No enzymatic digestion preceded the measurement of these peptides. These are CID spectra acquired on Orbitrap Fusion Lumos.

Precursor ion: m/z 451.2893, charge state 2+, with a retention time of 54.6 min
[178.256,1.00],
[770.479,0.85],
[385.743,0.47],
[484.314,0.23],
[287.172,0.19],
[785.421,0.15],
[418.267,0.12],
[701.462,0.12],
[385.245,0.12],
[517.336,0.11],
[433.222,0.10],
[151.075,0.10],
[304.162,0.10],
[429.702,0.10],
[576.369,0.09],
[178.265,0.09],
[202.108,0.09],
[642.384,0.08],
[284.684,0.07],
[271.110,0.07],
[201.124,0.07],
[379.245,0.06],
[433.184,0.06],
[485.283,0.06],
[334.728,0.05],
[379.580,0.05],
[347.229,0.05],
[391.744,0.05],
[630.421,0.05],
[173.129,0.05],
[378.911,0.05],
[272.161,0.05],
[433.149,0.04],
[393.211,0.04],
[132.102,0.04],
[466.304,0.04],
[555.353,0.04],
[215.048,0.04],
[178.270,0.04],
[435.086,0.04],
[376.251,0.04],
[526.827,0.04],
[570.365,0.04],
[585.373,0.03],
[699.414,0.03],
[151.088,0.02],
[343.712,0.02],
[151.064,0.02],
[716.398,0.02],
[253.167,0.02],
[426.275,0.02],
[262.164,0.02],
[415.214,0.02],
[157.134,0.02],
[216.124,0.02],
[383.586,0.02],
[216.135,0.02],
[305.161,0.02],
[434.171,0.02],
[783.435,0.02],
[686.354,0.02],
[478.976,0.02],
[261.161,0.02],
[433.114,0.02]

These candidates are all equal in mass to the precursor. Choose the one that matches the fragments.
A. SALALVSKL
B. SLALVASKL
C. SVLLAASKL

The answer is B.

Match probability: 99%
Fragment matches: y1+ = 132.102; a2+ = 173.129; b2+ = 201.124; int(SK) = 216.135; b3+ = 272.161; int(ASK) = 287.172; y3+ = 347.229; b4+ = 385.245; b8++ = 385.743; y4+ = 418.267; b5-H2O+ = 466.304; b5+ = 484.314; y5+ = 517.336; b6+ = 555.353; y6+ = 630.421; b7+ = 642.384; y7+ = 701.462; b8+ = 770.479